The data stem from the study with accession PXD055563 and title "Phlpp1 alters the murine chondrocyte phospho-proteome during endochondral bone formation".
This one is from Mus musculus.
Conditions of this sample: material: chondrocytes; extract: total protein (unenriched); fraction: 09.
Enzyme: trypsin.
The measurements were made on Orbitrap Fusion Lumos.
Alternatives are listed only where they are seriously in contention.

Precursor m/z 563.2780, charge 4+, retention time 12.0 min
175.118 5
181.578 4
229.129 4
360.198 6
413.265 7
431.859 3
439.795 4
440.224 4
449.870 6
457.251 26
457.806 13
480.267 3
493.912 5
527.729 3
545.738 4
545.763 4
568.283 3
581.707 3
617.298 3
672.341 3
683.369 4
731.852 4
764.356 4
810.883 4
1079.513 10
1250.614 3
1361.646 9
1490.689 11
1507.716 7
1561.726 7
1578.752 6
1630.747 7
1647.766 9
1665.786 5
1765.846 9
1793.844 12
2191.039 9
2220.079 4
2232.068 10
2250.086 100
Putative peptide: RRPSPEGC[Carbamidomethyl]RPGQEASQPGGAR (confidence 0.90)
Mods: carbamidomethylation on C8; Error: -0.1 ppm; Matched intensity: 71%; Cleavages seen: 8 of 20; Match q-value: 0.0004; From protein: Chondroitin sulfate synthase 1 (Chsy1, Q6ZQ11); Location: 41-61; Residues whose order the peaks leave open: R1-E6, G7-G11, Q12-E13, G18-A20
Fragment annotation:
175.118 5 y1
181.578 4 ?
229.129 4 y5++
360.198 6 y4
413.265 7 ?
431.859 3 ?
439.795 4 ?
440.224 4 y5-NH3
449.870 6 ?
457.251 26 y5
457.806 13 ?
480.267 3 b4-NH3
493.912 5 ?
527.729 3 ?
545.738 4 ?
545.763 4 ?
568.283 3 y6-NH3
581.707 3 ?
617.298 3 b11-NH3++
672.341 3 y7
683.369 4 ?
731.852 4 ?
764.356 4 y15++
810.883 4 ?
1079.513 10 b9-NH3
1250.614 3 b11
1361.646 9 b12-NH3
1490.689 11 b13-NH3
1507.716 7 b13
1561.726 7 b14-NH3
1578.752 6 b14
1630.747 7 ?
1647.766 9 b15-H2O
1665.786 5 b15
1765.846 9 a16
1793.844 12 b16
2191.039 9 ?
2220.079 4 ?
2232.068 10 ?
2250.086 100 parent